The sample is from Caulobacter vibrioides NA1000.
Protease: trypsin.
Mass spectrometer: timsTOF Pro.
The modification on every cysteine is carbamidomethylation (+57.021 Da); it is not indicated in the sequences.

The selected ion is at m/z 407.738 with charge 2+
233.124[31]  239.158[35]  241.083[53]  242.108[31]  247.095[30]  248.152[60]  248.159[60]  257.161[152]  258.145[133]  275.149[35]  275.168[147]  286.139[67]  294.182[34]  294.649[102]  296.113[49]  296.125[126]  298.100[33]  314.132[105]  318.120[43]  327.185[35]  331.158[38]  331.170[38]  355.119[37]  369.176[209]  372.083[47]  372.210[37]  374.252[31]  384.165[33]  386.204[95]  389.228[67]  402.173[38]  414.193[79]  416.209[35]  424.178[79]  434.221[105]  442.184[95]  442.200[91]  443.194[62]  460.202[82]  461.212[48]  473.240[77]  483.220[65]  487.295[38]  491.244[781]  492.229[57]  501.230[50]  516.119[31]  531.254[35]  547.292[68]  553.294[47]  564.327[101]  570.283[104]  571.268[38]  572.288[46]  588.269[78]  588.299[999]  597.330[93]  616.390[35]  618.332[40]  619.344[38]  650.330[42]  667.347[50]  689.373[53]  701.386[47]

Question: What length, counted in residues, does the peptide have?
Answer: A total of 7 residues.

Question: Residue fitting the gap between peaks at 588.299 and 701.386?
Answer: Here the gap is 113.087, a match for leucine or isoleucine (L/I) with its residue mass of 113.084.

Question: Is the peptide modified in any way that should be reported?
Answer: No modifications to list.

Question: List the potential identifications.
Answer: LLPSEQK [0.98]

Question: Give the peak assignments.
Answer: 275.168 is y2, 491.244 is y4, 588.299 is y5, 294.649 is y5²⁺, 701.386 is y6, 257.161 is y2-H2O, 258.145 is y2-NH3, 386.204 is y3-H2O, 473.240 is y4-H2O, 570.283 is y5-H2O, 571.268 is y5-NH3, 286.139 is y5-NH3²⁺, 296.125 is internal PSE-H2O, 314.132 is internal PSE

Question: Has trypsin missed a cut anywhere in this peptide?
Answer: None were missed.